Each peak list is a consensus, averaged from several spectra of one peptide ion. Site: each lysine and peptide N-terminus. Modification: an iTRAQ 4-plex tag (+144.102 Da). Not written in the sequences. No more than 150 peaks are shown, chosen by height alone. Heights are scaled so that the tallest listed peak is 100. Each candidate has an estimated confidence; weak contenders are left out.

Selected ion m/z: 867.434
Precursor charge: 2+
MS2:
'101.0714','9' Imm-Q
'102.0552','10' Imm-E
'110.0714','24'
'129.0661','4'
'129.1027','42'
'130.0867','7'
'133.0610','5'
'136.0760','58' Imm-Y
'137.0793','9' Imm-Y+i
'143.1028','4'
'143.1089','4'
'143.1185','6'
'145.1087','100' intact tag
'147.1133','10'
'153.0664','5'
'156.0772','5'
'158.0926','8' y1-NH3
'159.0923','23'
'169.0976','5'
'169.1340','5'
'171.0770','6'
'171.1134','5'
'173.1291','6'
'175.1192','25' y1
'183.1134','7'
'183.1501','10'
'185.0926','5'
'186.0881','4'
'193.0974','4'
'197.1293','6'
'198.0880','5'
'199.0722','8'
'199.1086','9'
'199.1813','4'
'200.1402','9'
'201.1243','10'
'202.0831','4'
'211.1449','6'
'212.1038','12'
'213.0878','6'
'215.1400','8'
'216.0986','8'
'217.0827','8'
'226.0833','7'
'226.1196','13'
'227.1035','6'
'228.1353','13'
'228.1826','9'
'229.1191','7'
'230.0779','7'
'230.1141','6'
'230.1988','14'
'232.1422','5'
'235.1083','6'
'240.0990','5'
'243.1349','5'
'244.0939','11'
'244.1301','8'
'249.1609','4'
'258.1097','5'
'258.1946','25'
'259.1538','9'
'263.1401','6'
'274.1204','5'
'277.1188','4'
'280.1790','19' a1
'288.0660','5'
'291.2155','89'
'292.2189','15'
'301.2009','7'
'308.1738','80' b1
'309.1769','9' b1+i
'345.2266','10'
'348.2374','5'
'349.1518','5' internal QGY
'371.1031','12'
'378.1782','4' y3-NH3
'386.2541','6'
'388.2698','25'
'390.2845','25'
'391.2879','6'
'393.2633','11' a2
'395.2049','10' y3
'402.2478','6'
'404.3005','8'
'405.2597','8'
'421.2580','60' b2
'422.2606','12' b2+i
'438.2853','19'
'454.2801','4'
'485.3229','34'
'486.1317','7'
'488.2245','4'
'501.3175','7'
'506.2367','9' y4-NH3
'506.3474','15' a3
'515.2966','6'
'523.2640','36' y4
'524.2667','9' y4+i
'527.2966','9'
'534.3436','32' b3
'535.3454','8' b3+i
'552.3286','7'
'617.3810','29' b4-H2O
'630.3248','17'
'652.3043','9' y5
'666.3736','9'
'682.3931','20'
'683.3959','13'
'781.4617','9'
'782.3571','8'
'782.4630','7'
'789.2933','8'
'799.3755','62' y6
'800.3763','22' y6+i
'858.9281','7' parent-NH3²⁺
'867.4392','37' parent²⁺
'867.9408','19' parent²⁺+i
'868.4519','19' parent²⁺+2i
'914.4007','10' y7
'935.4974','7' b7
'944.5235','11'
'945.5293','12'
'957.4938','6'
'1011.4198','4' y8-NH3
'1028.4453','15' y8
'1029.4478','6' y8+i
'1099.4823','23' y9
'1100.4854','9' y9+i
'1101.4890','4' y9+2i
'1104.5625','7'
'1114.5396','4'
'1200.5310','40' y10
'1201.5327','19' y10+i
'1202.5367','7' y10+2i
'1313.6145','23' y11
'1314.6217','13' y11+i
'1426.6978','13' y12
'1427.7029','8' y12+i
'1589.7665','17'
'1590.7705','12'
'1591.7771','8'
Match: YIITANDFEQGYR (confidence 0.99)
PTMs: only the fixed ones
Elemental formula: C76[13C]3H116N19[15N]O24
Cleavages seen: 11 of 12
Residues whose order the peaks leave open: G11-Y12

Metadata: The specimen is from Plasmodium falciparum. Peptides were fragmented with HCD.